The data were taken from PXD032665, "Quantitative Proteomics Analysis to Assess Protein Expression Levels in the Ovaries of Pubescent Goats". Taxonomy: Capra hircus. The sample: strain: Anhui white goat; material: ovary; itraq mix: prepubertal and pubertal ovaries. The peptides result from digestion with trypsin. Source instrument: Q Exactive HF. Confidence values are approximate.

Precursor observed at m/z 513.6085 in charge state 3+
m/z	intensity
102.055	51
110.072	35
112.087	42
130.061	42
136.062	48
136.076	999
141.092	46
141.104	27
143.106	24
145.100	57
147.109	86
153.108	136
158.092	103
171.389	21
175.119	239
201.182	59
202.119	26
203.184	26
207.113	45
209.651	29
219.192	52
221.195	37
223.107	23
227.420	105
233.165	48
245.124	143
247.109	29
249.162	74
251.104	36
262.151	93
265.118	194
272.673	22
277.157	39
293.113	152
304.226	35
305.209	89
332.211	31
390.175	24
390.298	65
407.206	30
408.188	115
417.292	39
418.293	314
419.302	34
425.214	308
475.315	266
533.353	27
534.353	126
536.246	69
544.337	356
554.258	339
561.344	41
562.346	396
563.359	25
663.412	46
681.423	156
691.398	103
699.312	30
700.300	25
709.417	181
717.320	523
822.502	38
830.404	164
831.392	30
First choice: [iTRAQ8plex]-LGSFLYEYSR
Confidence in the match: near certain
Mods: an iTRAQ 8-plex tag on the N-terminus | Theoretical neutral mass: 1537.8083 Da | Mass error: -3.0 ppm | Bonds covered: 9 of 9 | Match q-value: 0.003 | Measured neutral mass: 1537.804 Da | Cleavage: one end was not made by the enzyme | Order not fixed by the main ion series: none
Ions assigned:
m/z 175.119: y1
m/z 262.151: y2
m/z 425.214: y3
m/z 554.258: y4
m/z 717.320: y5
m/z 830.404: y6
m/z 418.293: b1
m/z 475.315: b2
m/z 562.346: b3
m/z 709.417: b4
m/z 822.502: b5
m/z 158.092: y1-17
m/z 245.124: y2-17
m/z 407.206: y3-18
m/z 408.188: y3-17
m/z 536.246: y4-18
m/z 699.312: y5-18
m/z 700.300: y5-17
m/z 544.337: b3-18
m/z 390.298: a1
m/z 534.353: a3
m/z 681.423: a4
m/z 223.107: int YS-28
m/z 251.104: int YS
m/z 265.118: int YE-28
m/z 293.113: int YE
m/z 102.055: imm E
m/z 112.087: imm R-17
m/z 136.076: imm Y